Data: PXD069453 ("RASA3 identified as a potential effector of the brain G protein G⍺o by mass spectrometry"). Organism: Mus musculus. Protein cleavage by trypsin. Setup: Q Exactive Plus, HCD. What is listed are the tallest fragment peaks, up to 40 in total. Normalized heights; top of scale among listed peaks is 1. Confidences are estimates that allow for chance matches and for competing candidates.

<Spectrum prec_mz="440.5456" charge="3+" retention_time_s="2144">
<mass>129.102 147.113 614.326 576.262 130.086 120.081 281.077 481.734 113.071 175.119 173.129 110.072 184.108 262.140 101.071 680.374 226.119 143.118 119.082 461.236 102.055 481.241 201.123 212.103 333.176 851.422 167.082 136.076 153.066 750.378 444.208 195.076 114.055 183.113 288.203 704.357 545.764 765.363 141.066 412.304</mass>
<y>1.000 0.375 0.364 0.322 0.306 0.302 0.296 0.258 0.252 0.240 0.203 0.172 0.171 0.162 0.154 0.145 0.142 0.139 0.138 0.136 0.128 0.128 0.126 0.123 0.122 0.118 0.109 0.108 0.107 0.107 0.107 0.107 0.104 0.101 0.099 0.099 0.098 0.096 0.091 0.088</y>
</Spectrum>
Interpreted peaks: 101.071 (Imm-Q), 102.055 (Imm-E), 113.071 (a(1)), 120.081 (Imm-F), 129.102 (y(1)-H2O), 130.086 (y(1)-NH3), 141.066 (b(1)), 147.113 (y(1)), 184.108 (a(2)), 195.076 (b(2)-NH3), 212.103 (b(2)), 262.140 (y(2)), 333.176 (y(3)), 444.208 (y(4)-NH3), 461.236 (y(4)), 481.241 (y(8)-H2O++), 481.734 (y(8)-NH3++), 545.764 (y(9)-H2O++), 576.262 (y(5)), 704.357 (y(6)), 851.422 (y(7))
Rank 1: (+26.02)-NAEQFKDQADK (confidence 0.85)
Share of listed intensity explained: 61%
Backbone bonds with an ion: 9 of 10
Organism: Mus musculus
Order not shown by the fragments: E3-Q4